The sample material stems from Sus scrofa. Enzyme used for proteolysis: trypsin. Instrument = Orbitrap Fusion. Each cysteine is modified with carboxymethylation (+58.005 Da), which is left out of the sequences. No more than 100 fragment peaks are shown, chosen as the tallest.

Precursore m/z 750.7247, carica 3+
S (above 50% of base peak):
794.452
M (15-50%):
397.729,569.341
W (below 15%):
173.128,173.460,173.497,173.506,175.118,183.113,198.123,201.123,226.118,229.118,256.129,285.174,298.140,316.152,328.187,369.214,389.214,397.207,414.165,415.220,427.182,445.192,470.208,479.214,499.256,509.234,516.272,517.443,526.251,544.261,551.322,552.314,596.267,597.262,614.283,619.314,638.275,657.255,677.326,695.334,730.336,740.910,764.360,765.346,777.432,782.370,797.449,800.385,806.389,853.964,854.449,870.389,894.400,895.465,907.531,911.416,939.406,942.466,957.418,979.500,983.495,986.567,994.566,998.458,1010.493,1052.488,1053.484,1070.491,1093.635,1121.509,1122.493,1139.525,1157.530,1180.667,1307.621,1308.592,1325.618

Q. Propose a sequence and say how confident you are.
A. VEVSEPDNSLSVSIPQPSPLR (confidence 99%)

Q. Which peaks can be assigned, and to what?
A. y1+ at 175.118, internal PQ-CO at 198.123, a2+ at 201.123, internal PQ at 226.118, b2+ at 229.118, y5++ at 285.174, internal EVS-H2O at 298.140, internal EVS at 316.152, b3+ at 328.187, y7-NH3++ at 389.214, b4-H2O+ at 397.207, y7++ at 397.729, internal PDNS at 414.165, b4+ at 415.220, internal EVSE at 445.192, b5-H2O+ at 526.251, b5+ at 544.261, y5-NH3+ at 552.314, y5+ at 569.341, y7-NH3+ at 777.432, y7+ at 794.452, y16++ at 853.964, b8+ at 870.389, y8+ at 907.531, b9-H2O+ at 939.406, b9+ at 957.418, y9+ at 994.566, b10-H2O+ at 1052.488, b10-NH3+ at 1053.484, b10+ at 1070.491, y10+ at 1093.635, b11-H2O+ at 1139.525, b11+ at 1157.530, y11+ at 1180.667, b13-H2O+ at 1325.618